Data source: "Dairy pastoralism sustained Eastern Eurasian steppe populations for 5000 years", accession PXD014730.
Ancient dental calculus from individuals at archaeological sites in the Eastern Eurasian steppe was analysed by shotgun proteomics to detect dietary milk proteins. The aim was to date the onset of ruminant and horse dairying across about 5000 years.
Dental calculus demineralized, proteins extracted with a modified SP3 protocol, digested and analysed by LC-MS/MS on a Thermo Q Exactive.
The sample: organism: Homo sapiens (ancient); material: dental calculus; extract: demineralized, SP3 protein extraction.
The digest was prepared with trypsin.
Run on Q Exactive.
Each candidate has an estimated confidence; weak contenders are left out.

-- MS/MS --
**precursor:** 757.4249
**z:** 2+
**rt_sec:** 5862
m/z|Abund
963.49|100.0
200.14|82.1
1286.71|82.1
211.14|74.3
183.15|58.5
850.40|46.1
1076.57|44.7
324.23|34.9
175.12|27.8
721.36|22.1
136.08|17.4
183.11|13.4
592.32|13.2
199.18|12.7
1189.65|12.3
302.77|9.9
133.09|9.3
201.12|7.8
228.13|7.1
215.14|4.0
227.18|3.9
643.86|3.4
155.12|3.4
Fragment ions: [(963.49, "y9"), (200.14, "a2"), (1286.71, "y12"), (211.14, "IP internal"), (183.15, "IP-CO internal"), (850.40, "y8"), (1076.57, "y10"), (324.23, "IPL internal"), (175.12, "y1"), (721.36, "y7"), (592.32, "y6"), (199.18, "LI-CO internal"), (1189.65, "y11"), (228.13, "b2"), (227.18, "LI internal"), (643.86, "y12^2")]
Best candidate: NIPLILEEFAAGAR
Match confidence: 99%
Modifications: none
Theoretical neutral mass: 1512.8300 Da
Precursor mass error: +3.4 ppm
Matched intensity: 91%
Bond coverage: 8 of 13
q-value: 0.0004
Stretches of unproven order: N1-I2, F9-A13